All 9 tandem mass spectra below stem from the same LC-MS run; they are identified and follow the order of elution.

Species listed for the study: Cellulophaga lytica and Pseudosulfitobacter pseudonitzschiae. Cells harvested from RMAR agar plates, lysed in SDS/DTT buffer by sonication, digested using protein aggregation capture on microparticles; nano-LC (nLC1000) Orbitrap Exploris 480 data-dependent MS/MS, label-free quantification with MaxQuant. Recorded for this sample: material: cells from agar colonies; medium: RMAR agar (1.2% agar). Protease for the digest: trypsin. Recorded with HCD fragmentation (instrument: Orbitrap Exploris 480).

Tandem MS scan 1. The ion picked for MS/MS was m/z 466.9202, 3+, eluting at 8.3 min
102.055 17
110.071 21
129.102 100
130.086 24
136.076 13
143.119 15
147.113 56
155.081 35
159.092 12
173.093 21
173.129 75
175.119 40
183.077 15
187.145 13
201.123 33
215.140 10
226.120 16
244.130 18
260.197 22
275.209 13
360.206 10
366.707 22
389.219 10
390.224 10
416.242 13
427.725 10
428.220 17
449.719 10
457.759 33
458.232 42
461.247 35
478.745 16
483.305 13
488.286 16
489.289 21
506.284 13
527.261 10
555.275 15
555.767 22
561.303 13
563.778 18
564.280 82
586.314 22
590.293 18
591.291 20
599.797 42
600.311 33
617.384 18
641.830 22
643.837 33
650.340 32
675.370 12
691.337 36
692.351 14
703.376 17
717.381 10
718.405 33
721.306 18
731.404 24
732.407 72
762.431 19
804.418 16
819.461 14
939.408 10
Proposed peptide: VQRVPQTETQGR
Match confidence: highly likely
Alternatives: none
Modifications: none
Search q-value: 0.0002
Neutral mass: 1397.739 Da
Fragment ions:
imm(E): 102.06
y1: 175.12
y8-H2O 2+: 449.72
y4: 461.25
b4: 483.31
y10 2+: 586.31
y5: 590.29
y11-NH3 2+: 641.83
y11 2+: 650.34
y6: 691.34

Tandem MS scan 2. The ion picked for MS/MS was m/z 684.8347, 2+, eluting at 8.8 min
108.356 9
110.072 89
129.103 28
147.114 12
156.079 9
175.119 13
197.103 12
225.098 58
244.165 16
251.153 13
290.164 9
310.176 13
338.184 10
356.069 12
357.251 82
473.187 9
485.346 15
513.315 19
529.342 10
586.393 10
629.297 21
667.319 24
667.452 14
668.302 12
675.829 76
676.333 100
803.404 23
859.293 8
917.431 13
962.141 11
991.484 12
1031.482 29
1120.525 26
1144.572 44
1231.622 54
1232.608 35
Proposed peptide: HSLNNSEANINR
Match confidence: almost certain
Alternatives: none
Modifications: none
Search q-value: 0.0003
Neutral mass: 1367.655 Da
Fragment ions:
imm(H): 110.07
y1: 175.12
a2: 197.10
b2: 225.10
b3: 338.18
p-H2O 2+: 675.83
p-NH3 2+: 676.33
y7: 803.40
y8: 917.43
y9: 1031.48
y10: 1144.57
y11: 1231.62

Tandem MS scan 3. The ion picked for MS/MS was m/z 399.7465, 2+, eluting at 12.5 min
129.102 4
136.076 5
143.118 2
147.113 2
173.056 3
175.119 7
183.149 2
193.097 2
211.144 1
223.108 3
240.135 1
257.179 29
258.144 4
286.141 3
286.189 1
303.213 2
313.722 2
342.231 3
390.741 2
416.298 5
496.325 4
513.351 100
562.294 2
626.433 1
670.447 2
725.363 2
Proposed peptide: DGIPLKR
Match confidence: almost certain
Alternatives: none
Modifications: none
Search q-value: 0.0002
Neutral mass: 797.478 Da
Fragment ions:
b2: 173.06
y1: 175.12
int(IP-CO): 183.15
int(IP): 211.14
y4 2+: 257.18
a3: 258.14
b3: 286.14
y2-NH3: 286.19
y2: 303.21
y5 2+: 313.72
y6 2+: 342.23
p-H2O 2+: 390.74
y3: 416.30
y4-NH3: 496.33
y4: 513.35
y5: 626.43

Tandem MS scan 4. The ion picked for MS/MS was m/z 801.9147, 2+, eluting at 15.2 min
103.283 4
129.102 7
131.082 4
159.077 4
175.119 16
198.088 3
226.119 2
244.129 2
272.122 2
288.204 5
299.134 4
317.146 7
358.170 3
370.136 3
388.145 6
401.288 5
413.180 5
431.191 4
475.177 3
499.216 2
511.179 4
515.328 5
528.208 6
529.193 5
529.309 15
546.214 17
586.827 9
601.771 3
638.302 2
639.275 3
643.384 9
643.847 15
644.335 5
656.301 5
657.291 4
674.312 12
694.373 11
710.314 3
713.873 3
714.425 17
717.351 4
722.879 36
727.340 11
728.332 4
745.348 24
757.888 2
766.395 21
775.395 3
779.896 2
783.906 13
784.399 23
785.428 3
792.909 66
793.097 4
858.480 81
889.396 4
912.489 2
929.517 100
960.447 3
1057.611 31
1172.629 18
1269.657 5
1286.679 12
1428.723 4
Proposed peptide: ASGTNDKAGSAQNLLR
Match confidence: almost certain
Alternatives: none
Modifications: none
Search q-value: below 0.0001
Neutral mass: 1601.815 Da
Fragment ions:
a2: 131.08
b2: 159.08
y1: 175.12
b3-H2O: 198.09
int(DK): 244.13
y2: 288.20
b4-H2O: 299.13
b4: 317.15
int(NDK): 358.17
int(GTND): 388.15
y3: 401.29
b5-H2O: 413.18
b5: 431.19
y4: 515.33
b6-H2O: 528.21
b6-NH3: 529.19
y10 2+: 529.31
b6: 546.21
y11 2+: 586.83
b13 2+: 601.77
y5: 643.38
y12 2+: 643.85
b7-H2O: 656.30
b7-NH3: 657.29
b7: 674.31
y13 2+: 694.37
y14-H2O 2+: 713.87
y6: 714.43
a8: 717.35
y14 2+: 722.88
b8-H2O: 727.34
b8: 745.35
y15-NH3 2+: 757.89
y15 2+: 766.40
p-H2O 2+: 792.91
y8: 858.48
b10: 889.40
y9-NH3: 912.49
y9: 929.52
b11: 960.45
y10: 1057.61
y11: 1172.63
y12-NH3: 1269.66
y12: 1286.68
b15: 1428.72

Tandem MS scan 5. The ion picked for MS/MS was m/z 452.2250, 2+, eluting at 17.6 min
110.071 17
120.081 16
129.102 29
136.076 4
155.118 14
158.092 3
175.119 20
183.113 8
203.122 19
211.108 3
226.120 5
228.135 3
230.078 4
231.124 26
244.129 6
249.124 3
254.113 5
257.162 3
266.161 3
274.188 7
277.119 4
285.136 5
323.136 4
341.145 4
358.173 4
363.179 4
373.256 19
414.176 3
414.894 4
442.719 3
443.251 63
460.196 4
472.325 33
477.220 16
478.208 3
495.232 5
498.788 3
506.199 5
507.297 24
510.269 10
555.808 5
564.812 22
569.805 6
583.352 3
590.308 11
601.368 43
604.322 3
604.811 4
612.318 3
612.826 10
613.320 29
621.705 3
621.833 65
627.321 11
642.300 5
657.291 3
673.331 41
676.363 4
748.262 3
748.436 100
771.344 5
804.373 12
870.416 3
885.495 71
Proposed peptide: VMYYTAR
Match confidence: highly likely
Alternatives: none
Modifications: none
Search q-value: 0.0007
Neutral mass: 902.435 Da
Fragment ions:
imm(Y): 136.08
y1-NH3: 158.09
y1: 175.12
a2: 203.12
y4: 510.27
y5: 673.33
y6: 804.37
Likely co-fragmented peptide: INDKHFEVVVR [z=3] - b2 228.14, y2 274.19, y3 373.26, y4 472.33, y5 601.37, y6 748.44, y7 885.50

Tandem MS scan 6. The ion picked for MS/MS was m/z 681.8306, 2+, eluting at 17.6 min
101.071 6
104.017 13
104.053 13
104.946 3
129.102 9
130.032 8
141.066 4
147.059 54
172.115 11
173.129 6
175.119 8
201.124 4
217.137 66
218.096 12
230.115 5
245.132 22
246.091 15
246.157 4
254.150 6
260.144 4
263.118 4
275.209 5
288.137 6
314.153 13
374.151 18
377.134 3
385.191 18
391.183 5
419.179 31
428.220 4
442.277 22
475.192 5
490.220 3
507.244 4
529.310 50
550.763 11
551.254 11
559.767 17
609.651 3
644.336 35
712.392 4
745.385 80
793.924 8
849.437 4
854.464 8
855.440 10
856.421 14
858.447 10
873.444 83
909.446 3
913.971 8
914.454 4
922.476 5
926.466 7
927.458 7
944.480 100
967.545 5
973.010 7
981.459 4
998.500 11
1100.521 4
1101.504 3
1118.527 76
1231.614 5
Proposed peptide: MLC[+71.0371]AQTDSPVAR
Match confidence: highly likely
Alternatives: none
Neutral mass: 1361.647 Da
Fragment ions:
imm(Q): 101.07
imm(M): 104.05
y1: 175.12
a2: 217.14
int(C[+71.0371]A-CO): 218.10
int(QT): 230.12
b2: 245.13
int(C[+71.0371]A): 246.09
y2: 246.16
int(LC[+71.0371]-CO): 260.14
int(LC[+71.0371]): 288.14
int(C[+71.0371]AQ): 374.15
a3: 391.18
b3: 419.18
y8-H2O 2+: 428.22
y4: 442.28
b4: 490.22
y5: 529.31
y10-H2O 2+: 550.76
y10-NH3 2+: 551.25
y10 2+: 559.77
y6: 644.34
y7: 745.39
y8-H2O: 855.44
y8-NH3: 856.42
y8: 873.44
y9-H2O: 926.47
y9-NH3: 927.46
y9: 944.48
y10-H2O: 1100.52
y10-NH3: 1101.50
y10: 1118.53
y11: 1231.61

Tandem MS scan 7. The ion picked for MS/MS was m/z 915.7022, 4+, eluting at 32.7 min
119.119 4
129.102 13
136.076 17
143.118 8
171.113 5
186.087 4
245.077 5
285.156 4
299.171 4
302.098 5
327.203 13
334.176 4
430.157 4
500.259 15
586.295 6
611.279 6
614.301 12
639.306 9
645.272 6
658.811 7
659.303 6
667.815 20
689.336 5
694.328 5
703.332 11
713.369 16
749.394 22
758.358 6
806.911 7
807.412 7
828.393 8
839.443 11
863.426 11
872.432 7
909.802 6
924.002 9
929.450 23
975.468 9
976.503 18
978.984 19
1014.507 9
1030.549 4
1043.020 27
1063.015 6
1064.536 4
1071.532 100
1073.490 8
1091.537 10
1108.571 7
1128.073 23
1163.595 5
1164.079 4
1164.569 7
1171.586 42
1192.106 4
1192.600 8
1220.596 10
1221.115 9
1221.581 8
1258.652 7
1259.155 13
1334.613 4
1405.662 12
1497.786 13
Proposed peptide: GLYSEKNAIDEGGALGGAVNMDPTKPVFDVNPNNR
Match confidence: almost certain
Alternatives: none
Modifications: none
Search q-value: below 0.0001
Neutral mass: 3658.780 Da
Fragment ions:
imm(Y): 136.08
a2: 143.12
b2: 171.11
int(NA): 186.09
int(DE): 245.08
int(AVN): 285.16
int(NAI): 299.17
int(DEG): 302.10
int(PTK): 327.20
b3: 334.18
y4: 500.26
y10 2+: 586.30
y5: 614.30
b12 2+: 639.31
b13-H2O 2+: 658.81
b13-NH3 2+: 659.30
b13 2+: 667.82
b14-H2O 2+: 694.33
b14 2+: 703.33
y6: 713.37
y13 2+: 749.39
y14 2+: 806.91
y14 2+ isotope: 807.41
y7: 828.39
b8: 863.43
y15 2+: 872.43
y16 2+: 929.45
y8: 975.47
b9: 976.50
y17 2+: 978.98
y18 2+: 1014.51
y19 2+: 1043.02
y20-NH3 2+: 1063.02
y20 2+: 1071.53
b22-NH3 2+: 1073.49
b10: 1091.54
y21 2+: 1128.07
y22 2+: 1163.60
y10: 1171.59
y23 2+: 1192.11
y23 2+ isotope: 1192.60
b11: 1220.60
b13: 1334.61
b14: 1405.66
y13: 1497.79

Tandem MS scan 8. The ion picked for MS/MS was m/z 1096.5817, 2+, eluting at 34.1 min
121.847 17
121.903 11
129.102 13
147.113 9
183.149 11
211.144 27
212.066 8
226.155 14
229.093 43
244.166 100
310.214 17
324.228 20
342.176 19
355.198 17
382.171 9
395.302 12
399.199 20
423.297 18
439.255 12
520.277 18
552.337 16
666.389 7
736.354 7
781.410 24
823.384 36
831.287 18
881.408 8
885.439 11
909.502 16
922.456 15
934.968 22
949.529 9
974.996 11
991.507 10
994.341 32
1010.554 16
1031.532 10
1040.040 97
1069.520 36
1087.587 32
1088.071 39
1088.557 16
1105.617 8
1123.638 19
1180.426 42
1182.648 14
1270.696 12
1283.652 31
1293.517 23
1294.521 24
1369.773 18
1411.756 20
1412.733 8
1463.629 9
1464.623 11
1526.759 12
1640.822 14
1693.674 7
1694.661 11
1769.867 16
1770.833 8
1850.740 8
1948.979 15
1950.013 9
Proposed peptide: IPLVENDKTIFVSSEFEPK
Match confidence: almost certain
Alternatives: none
Modifications: none
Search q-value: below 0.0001
Neutral mass: 2191.149 Da
Fragment ions:
y1-H2O: 129.10
y1: 147.11
a2: 183.15
b2: 211.14
y2-H2O: 226.16
y2: 244.17
int(PLV): 310.21
b3: 324.23
y3-H2O: 355.20
a4: 395.30
b4: 423.30
int(PLVE): 439.26
y4: 520.28
b5: 552.34
b6: 666.39
y6: 736.35
b7: 781.41
y7: 823.38
y15 2+: 885.44
b8: 909.50
y8: 922.46
y16 2+: 934.97
b17 2+: 975.00
y17 2+: 991.51
b9: 1010.55
y18-NH3 2+: 1031.53
y18 2+: 1040.04
y9: 1069.52
p-H2O 2+: 1087.59
p-NH3 2+: 1088.07
b10-H2O: 1105.62
b10: 1123.64
b11: 1270.70
y11: 1283.65
b12: 1369.77
y12: 1411.76
y13: 1526.76
y14: 1640.82
y15: 1769.87
b17: 1948.98

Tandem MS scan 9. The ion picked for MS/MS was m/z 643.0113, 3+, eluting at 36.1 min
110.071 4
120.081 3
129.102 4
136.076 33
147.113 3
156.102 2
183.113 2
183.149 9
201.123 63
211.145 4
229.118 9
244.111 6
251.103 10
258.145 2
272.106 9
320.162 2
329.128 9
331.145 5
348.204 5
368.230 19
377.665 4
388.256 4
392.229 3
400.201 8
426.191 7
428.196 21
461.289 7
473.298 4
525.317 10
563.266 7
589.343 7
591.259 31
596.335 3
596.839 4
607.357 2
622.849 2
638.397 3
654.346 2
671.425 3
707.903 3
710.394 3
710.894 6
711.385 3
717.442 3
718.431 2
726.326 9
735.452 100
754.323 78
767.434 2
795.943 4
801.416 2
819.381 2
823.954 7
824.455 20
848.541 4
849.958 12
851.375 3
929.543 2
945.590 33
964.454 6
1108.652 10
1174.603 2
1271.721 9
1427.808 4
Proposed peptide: DIPC[+71.0371]GVYYPIPLHLQK
Match confidence: highly likely
Alternatives: none
Neutral mass: 1926.012 Da
Fragment ions:
imm(H): 110.07
y1-H2O: 129.10
imm(Y): 136.08
y1: 147.11
int(IP-CO): 183.15
a2: 201.12
int(IP): 211.15
b2: 229.12
int(PC[+71.0371]-CO): 244.11
y2-NH3: 258.15
int(PC[+71.0371]): 272.11
int(GVY): 320.16
int(PC[+71.0371]G): 329.13
int(C[+71.0371]GV): 331.15
int(PLH): 348.20
y6 2+: 368.23
y3: 388.26
int(PC[+71.0371]GV): 428.20
int(IPLH): 461.29
y8 2+: 473.30
y4: 525.32
int(PLHLQ): 589.34
int(PC[+71.0371]GVY): 591.26
y5: 638.40
int(PIPLHL): 671.43
y6-NH3: 718.43
y6: 735.45
int(PC[+71.0371]GVYY): 754.32
y7: 848.54
y14 2+: 849.96
y8: 945.59
y9: 1108.65
y10: 1271.72
y12: 1427.81